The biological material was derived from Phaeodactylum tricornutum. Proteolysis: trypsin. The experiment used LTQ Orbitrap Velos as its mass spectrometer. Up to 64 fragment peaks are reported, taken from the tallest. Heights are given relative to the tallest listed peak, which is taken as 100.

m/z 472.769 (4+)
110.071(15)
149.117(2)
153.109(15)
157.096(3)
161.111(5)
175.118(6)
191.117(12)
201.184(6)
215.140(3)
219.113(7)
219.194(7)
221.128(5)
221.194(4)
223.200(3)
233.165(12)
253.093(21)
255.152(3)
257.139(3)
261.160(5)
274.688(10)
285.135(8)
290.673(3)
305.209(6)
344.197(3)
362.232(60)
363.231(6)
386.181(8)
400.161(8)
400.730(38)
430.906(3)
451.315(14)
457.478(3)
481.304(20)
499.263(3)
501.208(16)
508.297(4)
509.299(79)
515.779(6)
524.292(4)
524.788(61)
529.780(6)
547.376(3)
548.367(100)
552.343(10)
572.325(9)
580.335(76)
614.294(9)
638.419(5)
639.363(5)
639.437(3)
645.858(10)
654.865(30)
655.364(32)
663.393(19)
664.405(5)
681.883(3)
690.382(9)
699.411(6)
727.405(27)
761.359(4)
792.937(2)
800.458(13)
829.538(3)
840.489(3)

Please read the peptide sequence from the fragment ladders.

The precursor is at m/z 472.769, its charge is 4+, and its neutral mass is 1887.047 Da.

y ions in order from the C-terminus, measured from water plus a proton (19.018):
y1 451.315: +432.297 = K(+304.21)
y2 548.367: +97.052 = P
y3 663.393: +115.026 = D
y4 800.458: +137.065 = H
Delta (MH+ - last y): 1087.60 = a stretch that the mass alone does not identify

b ions read from the N-terminal end; the starting point is a proton (1.007):
b1 362.232: +361.225 = G with the terminal +304.21
b2 509.299: +147.067 = F
b3 580.335: +71.036 = A
b4 727.405: +147.070 = F
b5 840.489: +113.084 = L/I

b 840.489 plus y 800.458 differs from the neutral mass plus two protons by 248.11 = maybe F + T; order not shown

The steps fix [iTRAQ8plex]-GFAFL[gap 248.11]HDPK[iTRAQ8plex], where a mass stands for residues that they leave open. Any L could be I.

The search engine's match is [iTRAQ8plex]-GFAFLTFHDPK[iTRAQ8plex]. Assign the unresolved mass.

The gap of 248.11 is TF, calculated 248.116.
Peptide mass: 1887.050 Da (calculated).

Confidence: 0.99
Matched peaks: imm H (110.07); int(FA-CO) (191.12); int(LT) (215.14); int(FA) (219.11); int(FL-CO) (233.17); int(HD) (253.09); int(FH-CO) (257.14); int(FL) (261.16); y2(2+) (274.69); int(FH) (285.14); intact tag (305.21); b1 (362.23); int(TFH) (386.18); int(FHD) (400.16); y4(2+) (400.73); y1 (451.32); a2 (481.30); int(LTFH) (499.26); int(TFHD) (501.21); b2 (509.30); y6-H2O(2+) (515.78); y6(2+) (524.79); y2 (548.37); a3 (552.34); y7-H2O(2+) (572.33); b3 (580.34); y8-H2O(2+) (645.86); y8(2+) (654.87); y8(2+) isotope (655.36); y3 (663.39); y9(2+) (690.38); a4 (699.41); b4 (727.41); y4 (800.46); b5 (840.49)